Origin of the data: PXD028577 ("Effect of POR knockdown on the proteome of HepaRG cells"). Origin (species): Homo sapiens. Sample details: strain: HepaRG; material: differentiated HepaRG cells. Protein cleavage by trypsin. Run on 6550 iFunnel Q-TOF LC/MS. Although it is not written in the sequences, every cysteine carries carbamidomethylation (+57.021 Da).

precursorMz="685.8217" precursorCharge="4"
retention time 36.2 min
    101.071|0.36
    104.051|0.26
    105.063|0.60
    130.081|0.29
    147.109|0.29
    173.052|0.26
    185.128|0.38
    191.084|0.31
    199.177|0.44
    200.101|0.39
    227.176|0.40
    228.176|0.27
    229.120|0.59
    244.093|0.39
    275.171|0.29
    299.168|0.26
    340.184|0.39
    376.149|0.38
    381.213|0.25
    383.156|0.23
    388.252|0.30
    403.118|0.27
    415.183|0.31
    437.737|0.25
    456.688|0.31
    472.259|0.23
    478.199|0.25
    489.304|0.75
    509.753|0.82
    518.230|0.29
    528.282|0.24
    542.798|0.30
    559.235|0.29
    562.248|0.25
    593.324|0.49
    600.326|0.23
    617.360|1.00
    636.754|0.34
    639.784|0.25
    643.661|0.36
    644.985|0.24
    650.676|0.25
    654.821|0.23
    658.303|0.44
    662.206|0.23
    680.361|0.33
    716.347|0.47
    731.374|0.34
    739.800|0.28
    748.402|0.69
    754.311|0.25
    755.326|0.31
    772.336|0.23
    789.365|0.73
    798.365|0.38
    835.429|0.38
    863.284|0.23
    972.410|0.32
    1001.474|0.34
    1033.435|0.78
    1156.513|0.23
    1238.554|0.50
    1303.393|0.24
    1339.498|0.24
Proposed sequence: LLEDGEDFNLGDALDSSNSMQTIQK, fairly confident, 90%
Formula: C114H182N30O46S; Monoisotopic mass: 2739.2545 Da; Error: +1.2 ppm; Matched intensity: 41%; Bond coverage: 10 of 24; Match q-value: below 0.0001; Protein: Keratin, type I cytoskeletal 18 (KRT18, P05783); Protein's organism: Homo sapiens; Order not shown by the fragments: E3-D7, F8-N9, L10-L14, D15-N18, Q24-K25
Assigned peaks: 275.17 -> y2 +QK; 388.25 -> y3 +I; 489.30 -> y4 +T; 617.36 -> y5 +Q; 748.40 -> y6 +M; 835.43 -> y7 +S; 1238.55 -> y11; 227.18 -> b2 +LL; 772.34 -> b7; 1033.44 -> b9 +FN; 600.33 -> y5-NH3; 731.37 -> y6-NH3; 509.75 -> y9-H2O++; 789.37 -> y15-NH3++; 754.31 -> b7-H2O; 199.18 -> a2; 244.09 -> internal-GDA; 415.18 -> internal-LEDG; 101.07 -> immonium Q; 104.05 -> immonium M